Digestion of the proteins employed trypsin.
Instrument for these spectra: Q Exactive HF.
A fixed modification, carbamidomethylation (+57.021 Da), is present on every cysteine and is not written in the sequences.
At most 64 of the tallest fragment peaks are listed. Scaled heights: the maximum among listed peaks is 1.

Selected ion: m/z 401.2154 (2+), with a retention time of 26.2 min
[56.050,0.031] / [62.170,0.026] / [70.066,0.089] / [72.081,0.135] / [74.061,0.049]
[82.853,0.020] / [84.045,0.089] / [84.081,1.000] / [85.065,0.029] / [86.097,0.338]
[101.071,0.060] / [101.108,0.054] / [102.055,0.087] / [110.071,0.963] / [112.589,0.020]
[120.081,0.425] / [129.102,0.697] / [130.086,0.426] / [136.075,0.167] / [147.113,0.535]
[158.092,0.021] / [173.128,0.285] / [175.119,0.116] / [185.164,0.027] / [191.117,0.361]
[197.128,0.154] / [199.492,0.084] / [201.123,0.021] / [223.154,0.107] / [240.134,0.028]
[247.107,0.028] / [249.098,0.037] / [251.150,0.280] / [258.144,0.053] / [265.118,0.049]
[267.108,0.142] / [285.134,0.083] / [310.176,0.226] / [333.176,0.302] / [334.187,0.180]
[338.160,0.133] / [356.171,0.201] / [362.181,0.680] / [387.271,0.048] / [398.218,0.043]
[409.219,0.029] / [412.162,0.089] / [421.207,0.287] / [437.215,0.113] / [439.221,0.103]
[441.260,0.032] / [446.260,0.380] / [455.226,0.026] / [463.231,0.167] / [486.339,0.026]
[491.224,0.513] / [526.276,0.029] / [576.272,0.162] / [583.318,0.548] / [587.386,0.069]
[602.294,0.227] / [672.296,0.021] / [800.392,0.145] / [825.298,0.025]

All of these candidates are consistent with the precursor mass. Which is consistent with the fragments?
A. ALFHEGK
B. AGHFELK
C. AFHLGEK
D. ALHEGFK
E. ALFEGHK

C fits best. Matched b and y ion counts: 2 for A, 1 for B, 6 for C, 1 for D and 1 for E.

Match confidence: 0.99
What each peak is: 84.081 (immonium K-NH3), 110.071 (immonium H), 129.102 (y1-H2O+), 583.318 (y5+), 147.113 (y1+), 130.086 (y1-NH3+), 120.081 (immonium F), 446.260 (y4+), 191.117 (a2+), 86.097 (immonium L/I), 333.176 (y3+), 356.171 (b3+), 338.160 (b3-H2O+), 437.215 (int HLGE), 84.045 (immonium E-H2O), 102.055 (immonium E), 101.108 (immonium K), 258.144 (y2-H2O+), 398.218 (int FHL), 526.276 (b5+)